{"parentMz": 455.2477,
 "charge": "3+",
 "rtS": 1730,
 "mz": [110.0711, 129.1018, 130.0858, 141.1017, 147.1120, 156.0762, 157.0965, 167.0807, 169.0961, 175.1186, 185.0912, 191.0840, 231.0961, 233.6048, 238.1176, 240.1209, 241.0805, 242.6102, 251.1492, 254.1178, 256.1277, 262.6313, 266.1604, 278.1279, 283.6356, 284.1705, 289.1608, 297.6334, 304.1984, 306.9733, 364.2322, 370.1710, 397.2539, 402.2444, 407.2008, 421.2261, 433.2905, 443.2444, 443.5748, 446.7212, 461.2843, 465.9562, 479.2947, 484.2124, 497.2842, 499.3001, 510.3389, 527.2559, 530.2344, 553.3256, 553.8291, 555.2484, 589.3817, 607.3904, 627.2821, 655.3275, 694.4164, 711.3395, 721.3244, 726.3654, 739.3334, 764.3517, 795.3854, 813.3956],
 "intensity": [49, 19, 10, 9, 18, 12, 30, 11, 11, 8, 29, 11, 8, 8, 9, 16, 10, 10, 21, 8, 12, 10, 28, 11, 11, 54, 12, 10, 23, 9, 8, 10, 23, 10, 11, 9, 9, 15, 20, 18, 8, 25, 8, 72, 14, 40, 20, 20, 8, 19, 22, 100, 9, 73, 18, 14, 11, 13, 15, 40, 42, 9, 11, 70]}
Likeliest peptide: EESRAPSPLLHK (confidence 99%)
Modified residues: none; Theoretical neutral mass: 1362.7256 Da; Share of listed intensity explained: 60%; Backbone bonds with an ion: 7 of 11; Source protein: Protein chibby homolog 2 (CBY2, Q8NA61); Location: 210-221; Organism: Homo sapiens
Annotation:
147.1120: y1 +K
284.1705: y2 +H
397.2539: y3 +L
510.3389: y4 +L
607.3904: y5 +P
304.1984: y5^2
694.4164: y6 +S
553.3256: y10^2
129.1018: y1-H2O
130.0858: y1-NH3
266.1604: y2-H2O
241.0805: b2-H2O
484.2124: b4-H2O
242.6102: b4-H2O^2
555.2484: b5-H2O
278.1279: b5-H2O^2
739.3334: b7-H2O
370.1710: b7-H2O^2
231.0961: a2
141.1017: AP-CO internal
157.0965: PS-CO internal
167.0807: PS-H2O internal
169.0961: AP internal
185.0912: PS internal
238.1176: APS-H2O internal
251.1492: LH internal
256.1277: APS internal
364.2322: LLH internal
461.2843: PLLH internal
110.0711: immonium H
553.8291: y10^2 iso1

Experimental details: The specimen is from Homo sapiens. Peptides were produced with trypsin as the protease. Peptides were fragmented with HCD.